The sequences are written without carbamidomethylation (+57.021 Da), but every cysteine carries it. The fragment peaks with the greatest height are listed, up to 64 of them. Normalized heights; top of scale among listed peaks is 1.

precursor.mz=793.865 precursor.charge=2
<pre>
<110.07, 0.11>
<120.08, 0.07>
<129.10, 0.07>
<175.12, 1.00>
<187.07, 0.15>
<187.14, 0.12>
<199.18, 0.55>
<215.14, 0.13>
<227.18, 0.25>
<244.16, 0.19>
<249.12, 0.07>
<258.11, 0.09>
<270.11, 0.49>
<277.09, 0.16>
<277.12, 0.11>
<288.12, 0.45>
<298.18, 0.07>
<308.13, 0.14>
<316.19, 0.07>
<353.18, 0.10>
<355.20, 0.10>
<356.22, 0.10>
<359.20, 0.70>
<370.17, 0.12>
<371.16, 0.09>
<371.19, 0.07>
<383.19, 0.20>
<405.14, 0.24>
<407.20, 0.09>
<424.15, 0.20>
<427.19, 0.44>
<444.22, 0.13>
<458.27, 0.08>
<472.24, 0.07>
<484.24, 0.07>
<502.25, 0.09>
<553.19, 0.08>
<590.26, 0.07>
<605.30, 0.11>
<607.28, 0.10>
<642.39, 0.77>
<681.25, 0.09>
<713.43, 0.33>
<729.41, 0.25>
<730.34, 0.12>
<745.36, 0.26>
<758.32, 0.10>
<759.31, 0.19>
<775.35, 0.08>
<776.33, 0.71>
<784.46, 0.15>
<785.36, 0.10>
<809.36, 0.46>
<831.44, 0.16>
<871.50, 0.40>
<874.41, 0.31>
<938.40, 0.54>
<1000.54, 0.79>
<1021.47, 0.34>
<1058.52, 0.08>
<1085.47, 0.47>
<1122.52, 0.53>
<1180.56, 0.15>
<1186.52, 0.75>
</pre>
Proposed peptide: GETITFEGM(+15.99)M(+15.99)VPSR (0.99)
Modifications: oxidation on M9 and oxidation on M10
Formula: C66H107N17O24S2
Matched intensity: 46%
Bonds covered: 10 of 13
Order not shown by the fragments: G1-E2, G8-M9, P12-S13
Identified fragments:
175.12: y1
1186.52: y10
359.20: y3
938.40: y8
1122.52: y10-CH4SO
270.11: b3-H2O
1085.47: y9
809.36: y7
288.12: b3
1021.47: y9-CH4SO
874.41: y8-CH4SO
745.36: y7-CH4SO
383.19: b4-H2O
187.07: b2
605.30: y5
502.25: b5
458.27: y4
120.08: imm F
484.24: b5-H2O
316.19: internal TIT
298.18: internal TIT-H2O

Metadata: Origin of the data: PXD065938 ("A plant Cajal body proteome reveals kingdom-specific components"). Source organism: Nicotiana benthamiana. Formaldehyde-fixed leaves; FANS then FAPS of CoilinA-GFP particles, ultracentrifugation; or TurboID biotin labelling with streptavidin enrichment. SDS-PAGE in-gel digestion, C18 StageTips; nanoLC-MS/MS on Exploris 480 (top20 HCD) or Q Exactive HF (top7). The enzyme used for digestion was trypsin. Processing: isotope clusters collapsed and converted to charge 1; other peaks left as measured.